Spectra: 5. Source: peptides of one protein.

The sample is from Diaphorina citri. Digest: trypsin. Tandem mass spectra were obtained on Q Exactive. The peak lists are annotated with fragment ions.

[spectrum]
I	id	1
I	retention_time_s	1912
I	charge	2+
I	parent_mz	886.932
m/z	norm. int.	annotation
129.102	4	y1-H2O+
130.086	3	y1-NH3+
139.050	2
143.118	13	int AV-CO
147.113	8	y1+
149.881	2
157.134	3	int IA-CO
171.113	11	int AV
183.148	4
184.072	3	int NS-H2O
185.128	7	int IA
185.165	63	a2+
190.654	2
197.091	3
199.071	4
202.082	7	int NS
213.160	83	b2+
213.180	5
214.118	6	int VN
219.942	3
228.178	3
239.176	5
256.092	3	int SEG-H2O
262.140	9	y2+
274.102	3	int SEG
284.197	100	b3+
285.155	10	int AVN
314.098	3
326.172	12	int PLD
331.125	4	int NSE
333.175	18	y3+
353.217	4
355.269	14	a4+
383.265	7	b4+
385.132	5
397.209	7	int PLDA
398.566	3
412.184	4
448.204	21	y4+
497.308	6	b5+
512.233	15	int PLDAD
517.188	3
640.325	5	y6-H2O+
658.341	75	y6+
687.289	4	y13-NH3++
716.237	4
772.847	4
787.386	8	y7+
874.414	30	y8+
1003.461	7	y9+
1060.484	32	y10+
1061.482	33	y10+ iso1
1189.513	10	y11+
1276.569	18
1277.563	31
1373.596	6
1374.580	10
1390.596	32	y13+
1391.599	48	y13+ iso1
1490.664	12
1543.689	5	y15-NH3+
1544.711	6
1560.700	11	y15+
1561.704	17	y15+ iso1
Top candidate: VIAVNSEGESEPLDADK
How sure: near certain, 99%

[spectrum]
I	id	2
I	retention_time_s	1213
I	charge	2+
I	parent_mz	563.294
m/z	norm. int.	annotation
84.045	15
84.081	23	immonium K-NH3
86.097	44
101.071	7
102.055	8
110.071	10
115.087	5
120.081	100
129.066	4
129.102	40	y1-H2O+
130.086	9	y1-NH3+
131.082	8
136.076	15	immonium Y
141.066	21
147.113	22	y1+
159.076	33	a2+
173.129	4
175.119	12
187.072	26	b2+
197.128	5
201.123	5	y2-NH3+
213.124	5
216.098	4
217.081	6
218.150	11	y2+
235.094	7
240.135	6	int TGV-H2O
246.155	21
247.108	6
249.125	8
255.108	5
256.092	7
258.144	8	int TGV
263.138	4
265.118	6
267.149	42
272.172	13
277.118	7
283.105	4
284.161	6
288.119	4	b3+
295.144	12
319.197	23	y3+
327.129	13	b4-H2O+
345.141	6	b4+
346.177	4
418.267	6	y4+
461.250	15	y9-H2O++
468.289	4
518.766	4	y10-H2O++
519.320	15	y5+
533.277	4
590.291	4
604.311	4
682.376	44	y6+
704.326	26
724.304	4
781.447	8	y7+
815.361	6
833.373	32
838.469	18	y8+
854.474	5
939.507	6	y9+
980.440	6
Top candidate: ADTGVYTVTAK
How sure: near certain, 99%

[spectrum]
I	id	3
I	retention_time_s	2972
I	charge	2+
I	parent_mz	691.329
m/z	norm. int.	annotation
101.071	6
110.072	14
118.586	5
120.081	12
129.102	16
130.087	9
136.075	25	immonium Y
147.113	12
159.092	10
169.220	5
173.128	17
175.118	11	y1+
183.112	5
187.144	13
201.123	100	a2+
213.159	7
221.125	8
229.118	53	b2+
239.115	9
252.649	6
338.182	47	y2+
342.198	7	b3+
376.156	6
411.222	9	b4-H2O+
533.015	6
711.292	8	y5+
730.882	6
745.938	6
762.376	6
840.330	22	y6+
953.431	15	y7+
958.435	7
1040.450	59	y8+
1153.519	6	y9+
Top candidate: DLISIEEEDYR
How sure: near certain, 99%

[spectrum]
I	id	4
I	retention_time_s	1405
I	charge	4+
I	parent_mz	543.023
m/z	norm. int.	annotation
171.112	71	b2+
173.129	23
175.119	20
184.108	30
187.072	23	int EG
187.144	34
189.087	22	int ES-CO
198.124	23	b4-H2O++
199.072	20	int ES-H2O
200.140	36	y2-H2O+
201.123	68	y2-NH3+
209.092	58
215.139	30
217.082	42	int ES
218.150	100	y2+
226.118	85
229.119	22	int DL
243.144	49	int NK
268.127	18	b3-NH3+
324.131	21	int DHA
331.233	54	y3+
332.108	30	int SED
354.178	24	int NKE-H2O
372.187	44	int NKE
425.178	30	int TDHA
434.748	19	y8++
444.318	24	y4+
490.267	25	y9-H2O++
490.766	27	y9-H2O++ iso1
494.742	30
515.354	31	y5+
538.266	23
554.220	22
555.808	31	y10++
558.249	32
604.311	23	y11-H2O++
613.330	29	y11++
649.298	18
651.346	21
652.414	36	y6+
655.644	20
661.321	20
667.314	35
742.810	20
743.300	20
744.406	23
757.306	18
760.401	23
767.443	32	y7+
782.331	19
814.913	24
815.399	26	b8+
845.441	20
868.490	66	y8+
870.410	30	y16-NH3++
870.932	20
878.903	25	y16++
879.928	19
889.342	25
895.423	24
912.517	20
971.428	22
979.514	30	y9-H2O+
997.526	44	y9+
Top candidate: AVNKEGESEDLETDHAIIAK
How sure: near certain, 99%

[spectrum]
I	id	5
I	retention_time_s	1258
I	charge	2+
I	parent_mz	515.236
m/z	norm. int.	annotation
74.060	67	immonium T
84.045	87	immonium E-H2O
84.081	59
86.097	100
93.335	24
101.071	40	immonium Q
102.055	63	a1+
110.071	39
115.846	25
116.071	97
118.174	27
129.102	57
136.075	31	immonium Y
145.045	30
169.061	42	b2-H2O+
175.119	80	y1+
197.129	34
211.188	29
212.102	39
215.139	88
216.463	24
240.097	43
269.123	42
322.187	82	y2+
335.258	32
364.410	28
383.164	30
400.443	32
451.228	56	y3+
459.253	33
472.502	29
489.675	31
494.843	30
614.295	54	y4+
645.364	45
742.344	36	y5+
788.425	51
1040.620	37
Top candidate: EGTQYEFR
How sure: near certain, 99%

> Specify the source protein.
LOW QUALITY PROTEIN: twitchin-like (LOC103512392, A0A3Q0IZK0).